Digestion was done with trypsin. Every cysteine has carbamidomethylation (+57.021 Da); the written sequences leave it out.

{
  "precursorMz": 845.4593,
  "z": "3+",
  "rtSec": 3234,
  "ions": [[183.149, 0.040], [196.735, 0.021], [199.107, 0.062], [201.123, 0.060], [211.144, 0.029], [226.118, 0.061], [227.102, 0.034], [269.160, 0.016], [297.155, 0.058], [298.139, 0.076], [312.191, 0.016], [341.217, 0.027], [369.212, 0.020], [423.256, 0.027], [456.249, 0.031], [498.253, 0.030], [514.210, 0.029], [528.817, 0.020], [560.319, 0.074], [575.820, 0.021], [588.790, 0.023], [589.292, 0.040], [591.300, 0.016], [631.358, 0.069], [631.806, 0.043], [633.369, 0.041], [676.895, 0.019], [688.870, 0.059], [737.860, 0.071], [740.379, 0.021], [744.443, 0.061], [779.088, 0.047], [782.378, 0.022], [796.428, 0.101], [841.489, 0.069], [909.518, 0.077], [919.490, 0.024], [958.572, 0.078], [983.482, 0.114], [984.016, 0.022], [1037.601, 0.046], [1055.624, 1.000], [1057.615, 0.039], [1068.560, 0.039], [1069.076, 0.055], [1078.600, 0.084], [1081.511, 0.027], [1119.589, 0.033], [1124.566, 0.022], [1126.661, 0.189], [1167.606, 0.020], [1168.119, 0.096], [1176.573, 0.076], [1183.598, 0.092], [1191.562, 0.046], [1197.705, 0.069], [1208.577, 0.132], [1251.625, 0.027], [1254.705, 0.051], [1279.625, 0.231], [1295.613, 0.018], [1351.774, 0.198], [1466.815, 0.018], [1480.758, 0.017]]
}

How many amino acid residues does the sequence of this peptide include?
24 residues.

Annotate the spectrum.
183.15 [internal PL-CO], 199.11 [internal PT], 201.12 [b2], 211.14 [internal PL], 226.12 [internal PGA], 297.16 [internal PGAA], 312.19 [internal PLT], 369.21 [internal PTGL], 423.26 [y3], 456.25 [b5], 498.25 [internal PTGLE], 560.32 [y4], 631.36 [y5], 633.37 [internal PLTIAH], 740.38 [b15^2], 744.44 [y6], 958.57 [y8], 1037.60 [y9-H2O], 1055.62 [y9], 1068.56 [y20^2], 1126.66 [y10], 1167.61 [y22^2], 1183.60 [b11], 1197.71 [y11], 1254.71 [y12], 1351.77 [y13]

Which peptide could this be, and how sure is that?
* ISPTGLENKENPGAAPLTIAHYIK: 0.99

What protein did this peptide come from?
Probable glucan endo-1,3-beta-glucosidase eglC (SMACR_00971, A0A8S8ZLF7), residues 138 to 161.

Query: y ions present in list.
y3, y4, y5, y6, y8, y9, y10, y11, y12, y13, y20 and y22.